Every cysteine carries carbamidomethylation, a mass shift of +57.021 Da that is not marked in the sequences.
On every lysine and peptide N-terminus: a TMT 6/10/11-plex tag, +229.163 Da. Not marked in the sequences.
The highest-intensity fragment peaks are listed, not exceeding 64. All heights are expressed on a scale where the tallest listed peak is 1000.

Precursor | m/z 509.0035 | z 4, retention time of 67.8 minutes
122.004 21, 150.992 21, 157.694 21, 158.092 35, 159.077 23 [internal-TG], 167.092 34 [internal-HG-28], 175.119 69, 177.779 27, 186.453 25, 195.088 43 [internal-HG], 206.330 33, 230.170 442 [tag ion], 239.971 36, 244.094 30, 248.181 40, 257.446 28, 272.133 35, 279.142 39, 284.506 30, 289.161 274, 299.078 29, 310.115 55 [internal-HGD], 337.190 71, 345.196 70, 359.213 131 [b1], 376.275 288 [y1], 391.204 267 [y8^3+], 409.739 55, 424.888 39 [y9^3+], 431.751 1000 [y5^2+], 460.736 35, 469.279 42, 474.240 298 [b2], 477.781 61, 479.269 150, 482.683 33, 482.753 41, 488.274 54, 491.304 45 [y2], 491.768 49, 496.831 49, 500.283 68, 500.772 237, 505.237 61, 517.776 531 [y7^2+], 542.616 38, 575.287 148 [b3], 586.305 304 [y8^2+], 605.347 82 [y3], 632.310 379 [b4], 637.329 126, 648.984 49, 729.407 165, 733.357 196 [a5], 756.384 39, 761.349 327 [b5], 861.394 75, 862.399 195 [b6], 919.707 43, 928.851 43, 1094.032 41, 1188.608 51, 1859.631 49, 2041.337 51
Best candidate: EDTGETHGDTRNDK (firm)
Elemental formula: C76[13C]8H135N23[15N]2O33
Error: -0.7 ppm
Cleavages seen: 11 of 13
Precursor neutral mass: 2031.985 Da
Residues whose order the peaks leave open: G8-D9, T10-R11

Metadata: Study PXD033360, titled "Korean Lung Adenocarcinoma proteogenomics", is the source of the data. The sample was prepared from Homo sapiens. Experimental condition: material: lung tissue; clinical group: never-smoker lung adenocarcinoma without EGFR or ALK alteration; extract: tryptic peptides, high-pH reversed-phase fraction, global proteome; fraction: 22. Protease for the digest: trypsin. Setup: Q Exactive, HCD.